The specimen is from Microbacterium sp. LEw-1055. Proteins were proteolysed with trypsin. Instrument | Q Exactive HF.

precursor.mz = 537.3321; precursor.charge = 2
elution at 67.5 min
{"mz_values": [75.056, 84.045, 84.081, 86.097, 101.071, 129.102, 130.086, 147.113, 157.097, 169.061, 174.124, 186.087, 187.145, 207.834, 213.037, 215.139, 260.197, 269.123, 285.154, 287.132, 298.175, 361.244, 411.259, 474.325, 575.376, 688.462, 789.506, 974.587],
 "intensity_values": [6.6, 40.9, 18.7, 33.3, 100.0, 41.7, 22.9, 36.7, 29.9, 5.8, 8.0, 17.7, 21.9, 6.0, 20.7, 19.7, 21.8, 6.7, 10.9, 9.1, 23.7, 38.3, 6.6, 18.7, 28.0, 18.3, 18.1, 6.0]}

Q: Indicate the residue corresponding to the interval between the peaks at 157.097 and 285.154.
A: It works out to 128.057, which fits glutamine (Q) (residue mass 128.059).

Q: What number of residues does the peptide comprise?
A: The peptide has 10 residues.

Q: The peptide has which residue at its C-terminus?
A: The residue is lysine (K).

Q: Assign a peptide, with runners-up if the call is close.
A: VGQTLTLTLK, 0.99

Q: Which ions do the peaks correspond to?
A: 147.113: y1, 260.197: y2, 361.244: y3, 474.325: y4, 575.376: y5, 688.462: y6, 789.506: y7, 974.587: y9, 157.097: b2, 285.154: b3, 130.086: y1-NH3, 129.102: a2, 186.087: int(GQ), 187.145: int(TL-CO), 215.139: int(TL), 84.045: immonium Q-NH3, 84.081: immonium K-NH3, 86.097: immonium L/I, 101.071: immonium Q